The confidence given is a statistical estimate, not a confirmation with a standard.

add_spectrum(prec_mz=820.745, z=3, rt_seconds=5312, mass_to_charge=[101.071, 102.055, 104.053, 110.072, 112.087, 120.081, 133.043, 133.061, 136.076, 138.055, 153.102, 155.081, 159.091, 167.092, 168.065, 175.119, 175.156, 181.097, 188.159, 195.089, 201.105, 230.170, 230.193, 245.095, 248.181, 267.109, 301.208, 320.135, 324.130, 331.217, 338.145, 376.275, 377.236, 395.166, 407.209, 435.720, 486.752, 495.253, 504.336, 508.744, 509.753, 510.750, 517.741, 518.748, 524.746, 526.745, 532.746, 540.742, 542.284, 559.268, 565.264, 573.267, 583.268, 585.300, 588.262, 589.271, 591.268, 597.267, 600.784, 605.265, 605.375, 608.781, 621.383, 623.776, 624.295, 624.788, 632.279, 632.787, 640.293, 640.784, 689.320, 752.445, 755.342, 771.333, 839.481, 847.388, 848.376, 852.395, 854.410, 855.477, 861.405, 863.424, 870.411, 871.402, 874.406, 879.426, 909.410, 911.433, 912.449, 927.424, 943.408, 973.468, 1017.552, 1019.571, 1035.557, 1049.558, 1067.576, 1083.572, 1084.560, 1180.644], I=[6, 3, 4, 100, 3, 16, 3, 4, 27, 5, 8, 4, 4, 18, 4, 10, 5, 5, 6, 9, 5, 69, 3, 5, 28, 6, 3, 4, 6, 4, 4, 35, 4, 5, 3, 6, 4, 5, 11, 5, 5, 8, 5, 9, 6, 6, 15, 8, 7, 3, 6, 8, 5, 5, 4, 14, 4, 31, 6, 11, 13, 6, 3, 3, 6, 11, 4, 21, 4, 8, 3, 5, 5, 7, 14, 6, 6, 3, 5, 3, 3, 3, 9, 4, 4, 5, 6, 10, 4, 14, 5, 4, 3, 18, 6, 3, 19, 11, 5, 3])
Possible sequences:
  [TMT6plex]-FSC[Carbamidomethyl]M[Oxidation]VGHEALPM[Oxidation]SFTQK[TMT6plex] [firm, 98%]
Formula: C102[13C]8H172N24[15N]2O31S3
Theoretical neutral mass: 2459.2053 Da
Share of listed intensity explained: 52%
Backbone bonds with an ion: 14 of 16
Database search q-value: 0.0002
Precursor neutral mass: 2459.213 Da
Stretches of unproven order: S2-C3, P11-M12
Assigned peaks: 376.275: y1 +K[TMT6plex]; 504.336: y2 +Q; 605.375: y3 +T; 752.445: y4 +F; 839.481: y5 +S; 1083.572: y7 +PM[Oxidation]; 542.284: y7^2; 377.236: b1 +[TMT6plex]-F; 624.295: b3 +SC[Carbamidomethyl]; 771.333: b4 +M[Oxidation]; 870.411: b5 +V; 927.424: b6 +G; 532.746: b7^2 +H; 597.267: b8^2 +E; 632.787: b9^2 +A; 689.320: b10^2 +L; 1019.571: y7-64; 852.395: b5-18; 863.424: b6-64; 909.410: b6-18; 588.262: b8-18^2; 623.776: b9-18^2; 320.135: int. HEA-18; 324.130: int. GHE; 338.145: int. HEA; 395.166: int. GHEA; 101.071: Imm-Q; 102.055: Imm-E; 104.053: Imm-M; 110.072: Imm-H; 120.081: Imm-F; 133.043: Imm-C(cam); 230.170: intact tag

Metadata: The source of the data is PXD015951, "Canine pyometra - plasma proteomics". The analysed material came from Canis lupus familiaris. Sample conditions: material: blood plasma. Protease: trypsin. The peptides were measured on Q Exactive Plus.